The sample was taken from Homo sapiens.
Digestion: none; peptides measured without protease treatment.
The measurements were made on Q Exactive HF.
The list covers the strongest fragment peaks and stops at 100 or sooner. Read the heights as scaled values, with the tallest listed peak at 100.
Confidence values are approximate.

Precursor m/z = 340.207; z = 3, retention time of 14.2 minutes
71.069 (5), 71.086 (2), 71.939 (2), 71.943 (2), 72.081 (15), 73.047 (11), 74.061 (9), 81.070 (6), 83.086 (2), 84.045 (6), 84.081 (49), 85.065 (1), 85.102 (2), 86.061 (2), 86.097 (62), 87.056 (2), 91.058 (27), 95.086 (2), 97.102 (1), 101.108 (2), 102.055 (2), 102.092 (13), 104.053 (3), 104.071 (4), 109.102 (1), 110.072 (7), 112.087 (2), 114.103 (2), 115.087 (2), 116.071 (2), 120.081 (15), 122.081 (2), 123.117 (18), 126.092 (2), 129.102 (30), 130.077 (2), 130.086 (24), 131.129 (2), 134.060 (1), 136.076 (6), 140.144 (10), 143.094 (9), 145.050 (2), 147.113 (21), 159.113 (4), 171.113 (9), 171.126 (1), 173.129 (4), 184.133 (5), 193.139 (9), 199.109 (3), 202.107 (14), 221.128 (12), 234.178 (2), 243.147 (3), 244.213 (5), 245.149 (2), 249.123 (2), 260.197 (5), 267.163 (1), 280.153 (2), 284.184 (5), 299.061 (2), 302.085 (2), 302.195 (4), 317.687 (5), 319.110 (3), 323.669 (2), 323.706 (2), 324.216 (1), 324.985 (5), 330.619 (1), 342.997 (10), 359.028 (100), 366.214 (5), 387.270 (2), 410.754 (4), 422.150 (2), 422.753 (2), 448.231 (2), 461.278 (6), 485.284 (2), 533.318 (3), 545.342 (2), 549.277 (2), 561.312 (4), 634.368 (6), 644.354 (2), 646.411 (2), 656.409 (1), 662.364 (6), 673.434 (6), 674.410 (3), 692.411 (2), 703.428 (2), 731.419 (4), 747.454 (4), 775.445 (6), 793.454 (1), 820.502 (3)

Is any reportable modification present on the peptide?
No modification to report.

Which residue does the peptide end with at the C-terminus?
K = lysine.

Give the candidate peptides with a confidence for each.
PTFGRSILK
Match probability: 99%

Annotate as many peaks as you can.
74.06 (y1^2+); 84.08 (imm(K-NH3)); 86.10 (imm(L/I)); 101.11 (imm(K)); 112.09 (imm(R-NH3)); 120.08 (imm(F)); 129.10 (y1-H2O); 130.09 (y1-NH3); 147.11 (y1); 171.11 (a2); 199.11 (b2); 260.20 (y2); 280.15 (b5^2+); 323.67 (b6^2+); 410.75 (y7^2+); 448.23 (int(FGRS)); 461.28 (y8^2+); 656.41 (y6-NH3); 673.43 (y6); 820.50 (y7)

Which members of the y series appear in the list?
y1, y2, y6, y7 and y8.

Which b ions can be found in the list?
b2, b5 and b6.